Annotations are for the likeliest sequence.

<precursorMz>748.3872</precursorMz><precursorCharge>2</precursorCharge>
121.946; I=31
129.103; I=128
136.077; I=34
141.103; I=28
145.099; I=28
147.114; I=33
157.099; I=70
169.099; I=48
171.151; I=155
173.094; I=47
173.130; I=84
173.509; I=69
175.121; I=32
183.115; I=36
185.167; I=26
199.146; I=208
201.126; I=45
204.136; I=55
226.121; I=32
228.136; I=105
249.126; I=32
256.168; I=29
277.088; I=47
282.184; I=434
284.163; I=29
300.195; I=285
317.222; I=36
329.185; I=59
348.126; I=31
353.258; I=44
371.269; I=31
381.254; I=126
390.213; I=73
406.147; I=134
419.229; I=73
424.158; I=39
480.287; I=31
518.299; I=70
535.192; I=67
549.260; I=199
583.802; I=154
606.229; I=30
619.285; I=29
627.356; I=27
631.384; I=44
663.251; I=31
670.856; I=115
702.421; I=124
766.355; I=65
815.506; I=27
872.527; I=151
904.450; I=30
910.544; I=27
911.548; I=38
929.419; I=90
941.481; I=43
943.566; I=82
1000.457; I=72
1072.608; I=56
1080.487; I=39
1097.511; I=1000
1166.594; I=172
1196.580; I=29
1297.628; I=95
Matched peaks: 147.114 (y1 +K), 419.229 (y4 +SNA), 518.299 (y5 +V), 631.384 (y6 +I), 702.421 (y7 +A), 815.506 (y8 +I), 872.527 (y9 +G), 943.566 (y10 +A), 1072.608 (y11 +E), 424.158 (b3 +EFM[Oxidation]), 129.103 (y1-18), 201.126 (y2-17), 406.147 (b3-18), 535.192 (b4-18), 606.229 (b5-18), 663.251 (b6-18), 249.126 (a2)
Best candidate: EFM[Oxidation]EAGIAIVSNAK 99%
Molecular formula: C65H106N16O22S | Source protein: Aspartate-semialdehyde dehydrogenase (HOM2, P13663) | Position in protein: 96-109 | Organism: Saccharomyces cerevisiae | Order not shown by the fragments: E1-M3, S11-A13

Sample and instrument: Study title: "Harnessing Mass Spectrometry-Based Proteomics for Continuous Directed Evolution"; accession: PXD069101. Species: Saccharomyces cerevisiae. Experimental condition: method: nano C18 LC, Orbitrap Fusion DDA, label-free. Digestion was done with trypsin. Fragmentation mode: HCD.